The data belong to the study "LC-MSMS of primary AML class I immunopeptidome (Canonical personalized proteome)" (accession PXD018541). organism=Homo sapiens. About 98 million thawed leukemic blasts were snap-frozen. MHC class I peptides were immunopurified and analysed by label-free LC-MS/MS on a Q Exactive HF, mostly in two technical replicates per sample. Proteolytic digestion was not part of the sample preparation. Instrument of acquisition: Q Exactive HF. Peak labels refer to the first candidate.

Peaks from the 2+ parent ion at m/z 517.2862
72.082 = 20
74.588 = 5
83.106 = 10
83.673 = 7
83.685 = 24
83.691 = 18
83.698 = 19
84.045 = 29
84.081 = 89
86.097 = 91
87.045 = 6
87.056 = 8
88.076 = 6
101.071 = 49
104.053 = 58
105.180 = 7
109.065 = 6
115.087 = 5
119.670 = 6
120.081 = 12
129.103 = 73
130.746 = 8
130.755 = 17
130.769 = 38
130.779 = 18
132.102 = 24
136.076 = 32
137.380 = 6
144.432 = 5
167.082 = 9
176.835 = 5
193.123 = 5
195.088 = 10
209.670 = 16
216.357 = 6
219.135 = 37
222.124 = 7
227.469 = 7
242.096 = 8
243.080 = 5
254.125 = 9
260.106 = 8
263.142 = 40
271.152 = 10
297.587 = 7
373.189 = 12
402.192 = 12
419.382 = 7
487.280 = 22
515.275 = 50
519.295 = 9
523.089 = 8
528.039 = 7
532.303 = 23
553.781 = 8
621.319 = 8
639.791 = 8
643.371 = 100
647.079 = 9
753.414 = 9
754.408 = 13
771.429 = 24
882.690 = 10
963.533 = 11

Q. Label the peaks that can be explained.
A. y1 at 132.102 | y2 at 263.142 | y4 at 519.295 | b2 at 271.152 | b3 at 402.192 | b4 at 515.275 | b5 at 643.371 | b6 at 771.429 | y3-H2O at 373.189 | b2-NH3 at 254.125 | b6-H2O at 753.414 | b6-NH3 at 754.408 | a1 at 87.056 | a4 at 487.280 | immonium Q-NH3 at 84.045 | immonium K-NH3 at 84.081 | immonium L/I at 86.097 | immonium Q at 101.071 | immonium M at 104.053

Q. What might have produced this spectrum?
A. NRMLKQML
Estimated confidence: almost certain

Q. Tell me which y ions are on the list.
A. y1, y2 and y4.